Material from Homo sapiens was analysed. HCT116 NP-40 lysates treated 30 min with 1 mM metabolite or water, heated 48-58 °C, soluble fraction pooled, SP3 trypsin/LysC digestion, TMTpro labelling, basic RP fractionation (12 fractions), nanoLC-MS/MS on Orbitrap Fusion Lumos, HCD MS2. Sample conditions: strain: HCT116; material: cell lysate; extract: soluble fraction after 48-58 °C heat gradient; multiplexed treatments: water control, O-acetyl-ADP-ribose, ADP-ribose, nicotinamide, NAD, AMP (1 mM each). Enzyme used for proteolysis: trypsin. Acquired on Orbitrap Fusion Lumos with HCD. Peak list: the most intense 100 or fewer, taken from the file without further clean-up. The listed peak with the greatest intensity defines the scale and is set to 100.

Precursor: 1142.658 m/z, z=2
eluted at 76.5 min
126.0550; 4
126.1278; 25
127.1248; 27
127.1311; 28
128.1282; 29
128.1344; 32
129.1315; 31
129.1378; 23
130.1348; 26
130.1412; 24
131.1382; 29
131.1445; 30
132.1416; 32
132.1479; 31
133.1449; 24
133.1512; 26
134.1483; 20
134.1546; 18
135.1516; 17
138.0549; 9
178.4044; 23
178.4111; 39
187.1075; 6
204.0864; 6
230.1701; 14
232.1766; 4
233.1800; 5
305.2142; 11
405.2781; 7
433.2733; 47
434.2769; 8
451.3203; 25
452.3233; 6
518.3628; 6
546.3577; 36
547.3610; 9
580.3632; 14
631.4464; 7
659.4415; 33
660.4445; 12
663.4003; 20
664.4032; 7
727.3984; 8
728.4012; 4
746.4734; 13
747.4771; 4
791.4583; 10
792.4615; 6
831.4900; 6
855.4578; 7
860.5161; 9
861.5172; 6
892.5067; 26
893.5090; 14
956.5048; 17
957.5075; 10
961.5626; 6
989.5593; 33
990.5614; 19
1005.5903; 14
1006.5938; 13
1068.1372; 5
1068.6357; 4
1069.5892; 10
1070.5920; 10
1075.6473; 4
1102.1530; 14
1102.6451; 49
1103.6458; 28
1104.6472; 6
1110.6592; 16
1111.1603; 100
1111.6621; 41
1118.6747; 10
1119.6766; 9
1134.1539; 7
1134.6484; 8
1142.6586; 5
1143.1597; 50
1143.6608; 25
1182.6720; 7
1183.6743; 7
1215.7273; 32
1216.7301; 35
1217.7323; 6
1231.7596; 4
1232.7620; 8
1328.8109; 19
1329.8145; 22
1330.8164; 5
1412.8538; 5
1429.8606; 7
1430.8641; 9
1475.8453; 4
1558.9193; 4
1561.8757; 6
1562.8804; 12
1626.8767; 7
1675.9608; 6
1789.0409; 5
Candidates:
#1 (+304.21)-QLLSNELLLTQM(+15.99)EK(+304.21) - almost certain, 99%
Calculated monoisotopic mass: 2283.3005 Da; Share of listed intensity explained: 75%; Bond coverage: 13 of 13; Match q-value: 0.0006; Precursor neutral mass: 2283.301 Da
Fragment annotation:
mz,ion
1102.6451,b_7
433.2733,b_1
546.3577,b_2
1216.7301,b_8 13C
659.4415,b_3
989.5593,b_6
128.1344,tag reporter
1215.7273,b_8
132.1416,tag reporter
132.1479,tag reporter
129.1315,tag reporter
131.1445,tag reporter
131.1382,tag reporter
128.1282,tag reporter
127.1311,tag reporter
1103.6458,b_7 13C
127.1248,tag reporter
133.1512,tag reporter
130.1348,tag reporter
892.5067,y_5-CH4SO
451.3203,y_1
126.1278,tag reporter
130.1412,tag reporter
133.1449,tag reporter
129.1378,tag reporter
1329.8145,b_9 13C
134.1483,tag reporter
663.4003,y_3-CH4SO
990.5614,b_6 13C
1328.8109,b_9
134.1546,tag reporter
135.1516,tag reporter
956.5048,y_5
1110.6592,precursor-CH4SO^2
893.5090,y_5-CH4SO 13C
1005.5903,y_6-CH4SO
580.3632,y_2
1006.5938,y_6-CH4SO 13C
746.4734,b_4
660.4445,b_3 13C
305.2142,intact tag
1118.6747,y_7-CH4SO
957.5075,y_5 13C
1069.5892,y_6
1070.5920,y_6 13C
791.4583,y_4-CH4SO
1119.6766,y_7-CH4SO 13C
547.3610,b_2 13C
1430.8641,b_10 13C
860.5161,b_5
434.2769,b_1 13C
1134.6484,precursor-NH3^2 13C
727.3984,y_3
1183.6743,y_7 13C
855.4578,y_4
664.4032,y_3-CH4SO 13C
405.2781,a_1
1182.6720,y_7
1134.1539,precursor-NH3^2
1429.8606,b_10
631.4464,a_3
452.3233,y_1 13C
861.5172,b_5 13C
1561.8757,y_11-CH4SO
518.3628,a_2
1217.7323,b_8 13C2
1104.6472,b_7 13C2
961.5626,a_6
792.4615,y_4-CH4SO 13C
1142.6586,precursor^2
1330.8164,b_9 13C2
747.4771,b_4 13C
1231.7596,y_8-CH4SO
728.4012,y_3 13C